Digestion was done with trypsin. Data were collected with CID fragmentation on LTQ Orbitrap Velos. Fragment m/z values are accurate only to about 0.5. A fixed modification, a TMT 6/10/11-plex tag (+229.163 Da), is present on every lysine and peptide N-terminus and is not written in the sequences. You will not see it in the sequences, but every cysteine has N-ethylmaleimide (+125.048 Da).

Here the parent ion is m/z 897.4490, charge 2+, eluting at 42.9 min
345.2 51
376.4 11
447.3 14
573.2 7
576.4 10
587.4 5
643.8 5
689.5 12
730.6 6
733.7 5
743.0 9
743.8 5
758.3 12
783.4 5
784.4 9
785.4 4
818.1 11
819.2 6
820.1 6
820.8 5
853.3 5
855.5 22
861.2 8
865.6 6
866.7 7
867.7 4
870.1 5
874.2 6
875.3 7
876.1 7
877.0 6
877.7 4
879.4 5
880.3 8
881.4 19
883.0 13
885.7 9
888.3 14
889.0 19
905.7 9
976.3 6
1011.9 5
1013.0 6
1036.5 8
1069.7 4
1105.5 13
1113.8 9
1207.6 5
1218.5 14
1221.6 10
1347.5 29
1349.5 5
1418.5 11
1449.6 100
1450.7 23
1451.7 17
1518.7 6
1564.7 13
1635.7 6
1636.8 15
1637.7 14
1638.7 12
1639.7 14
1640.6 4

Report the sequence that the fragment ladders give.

Converting the precursor at m/z 897.4490 (2+) to neutral mass gives 1792.883 Da.

The y-ion series, read from the C-terminus, with a start of 19.018 (water plus a proton):
y1 376.4: +357.4 = K(+229.16)
y2 447.3: +70.9 = A
y3 576.4: +129.1 = E
y4 689.5: +113.1 = L/I
y6 905.7: +216.2 = a gap that could be D + T, or E + S
y7 1036.5: +130.8 = M
y 1450.7: +414.2 = a gap that could be C(+125.05) + W, or G + K(+229.16)
Whole peptide (MH+) minus the last y ion: 343.2 = N with the terminal +229.16

We read the b series from the N-terminus, starting from a proton (1.007):
b 758.3: +757.3 = a stretch of undetermined residues
b 976.3: +218.0 = a gap that could be A + F, or A + M(+15.99), or M + S
b 1105.5: +129.2 = E
b 1218.5: +113.0 = L/I
b 1347.5: +129.0 = E
b 1418.5: +71.0 = A
Between the last b ion and the whole peptide (MH+ - H2O): 357.4 = K(+229.16)

Given the precursor mass, the b ion at 976.3 and the y ion at 905.7 break bonds that are 87.1 apart: S

Sequence with mass gaps: N[414.2 Da]MSELEAK. Each L may be isoleucine.

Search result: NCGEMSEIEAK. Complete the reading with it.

The gap of 414.2 is C[Nethylmaleimide]GE, calculated 414.121.
The whole peptide comes to 1792.874 Da, against 1792.883 measured.

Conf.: 99%
Assigned peaks: y1 at 376.4 | y2 at 447.3 | y3 at 576.4 | y4 at 689.5 | b4 at 758.3 | prec-H2O++ at 888.3 | y6 at 905.7 | b6 at 976.3 | y7 at 1036.5 | b7 at 1105.5 | b8 at 1218.5 | b9 at 1347.5 | b10 at 1418.5 | y10 at 1450.7 | y10 isotope at 1451.7